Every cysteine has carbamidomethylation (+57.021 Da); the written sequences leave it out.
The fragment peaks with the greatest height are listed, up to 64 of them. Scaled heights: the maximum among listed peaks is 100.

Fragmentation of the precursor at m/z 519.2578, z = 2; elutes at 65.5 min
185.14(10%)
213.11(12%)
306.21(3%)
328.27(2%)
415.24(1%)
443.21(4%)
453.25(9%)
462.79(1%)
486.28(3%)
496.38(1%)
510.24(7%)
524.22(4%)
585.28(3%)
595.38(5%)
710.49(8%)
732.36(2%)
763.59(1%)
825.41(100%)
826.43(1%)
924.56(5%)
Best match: IVDDAAFMR
Reliability: very high
Mods: none; Formula: C45H72N12O14S; Theoretical neutral mass: 1036.5012 Da; Mass error: -0.1 ppm; Share of listed intensity explained: 97%; Bonds covered: 7 of 8; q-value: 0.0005; From protein: Chemotaxis protein CheY (cheY, P24072); Taxon: Bacillus subtilis; Neutral mass: 1036.501 Da; Termini: one end was not made by the enzyme
Peak labels: 825.41 y_7; 213.11 b_2; 185.14 a_2; 453.25 y_3; 710.49 y_6; 510.24 prec-H2O++; 595.38 y_5; 924.56 y_8; 443.21 b_4; 524.22 y_4; 486.28 a_5; 585.28 b_6; 306.21 y_2; 328.27 b_3; 732.36 b_7; 826.43 y_7 13C

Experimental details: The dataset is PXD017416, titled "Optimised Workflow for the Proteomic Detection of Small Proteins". The sample was prepared from Bacillus subtilis subsp. subtilis str. 168. The sample: strain: 168 trp+; material: cells; extract: trypsin digest; method: LTQ Orbitrap Elite, CID. Proteins were cut into peptides with trypsin. MS/MS fragmentation: CID. The fragment scans are low resolution (about ±0.5 m/z).